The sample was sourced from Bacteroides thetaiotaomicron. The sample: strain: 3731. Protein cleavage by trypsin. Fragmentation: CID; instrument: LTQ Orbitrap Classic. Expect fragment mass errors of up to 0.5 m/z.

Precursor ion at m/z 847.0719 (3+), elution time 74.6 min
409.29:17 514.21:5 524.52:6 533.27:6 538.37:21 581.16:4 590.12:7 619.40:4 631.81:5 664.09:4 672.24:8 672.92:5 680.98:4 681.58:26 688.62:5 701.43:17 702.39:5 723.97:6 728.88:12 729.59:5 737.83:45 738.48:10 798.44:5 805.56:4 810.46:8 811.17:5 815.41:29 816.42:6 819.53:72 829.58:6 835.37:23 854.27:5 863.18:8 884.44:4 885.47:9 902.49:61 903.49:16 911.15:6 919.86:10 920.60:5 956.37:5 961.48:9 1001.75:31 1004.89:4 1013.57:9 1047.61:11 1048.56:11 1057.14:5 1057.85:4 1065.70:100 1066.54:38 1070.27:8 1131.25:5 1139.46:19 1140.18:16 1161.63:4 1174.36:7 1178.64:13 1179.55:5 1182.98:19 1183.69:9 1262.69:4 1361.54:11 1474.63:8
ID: ASLELNN[Deamidated]KEFDVLYSNYEFSR
Conf.: 60%
Other contenders: ASLELN[Deamidated]NKEFDVLYSNYEFSR, 25%
Too few site-determining ions to place the modification firmly.
Fragment assignments (first sequence):
y8+	1065.70
b14++	819.53
y7+	902.49
b13++	737.83
y8+ isotope	1066.54
b17++	1001.75
y6+	815.41
b12++	681.58
y13++	835.37
y4+	538.37
b19++	1139.46
y3+	409.29
y5+	701.43
y7+ isotope	903.49
y9+	1178.64
b13-H2O++	728.88
y8-NH3+	1048.56
y8-H2O+	1047.61
b16++	919.86
y16++	1013.57
y7-NH3+	885.47
b15++	863.18
b14-H2O++	810.46
y17++	1070.27
y6+ isotope	816.42
y8++	533.27
b16-H2O++	911.15
b18-H2O++	1057.14
y6-NH3+	798.44
b11++	631.81
y9+ isotope	1179.55
y5+ isotope	702.39
y7-H2O+	884.44
b11+	1262.69
y9-NH3+	1161.63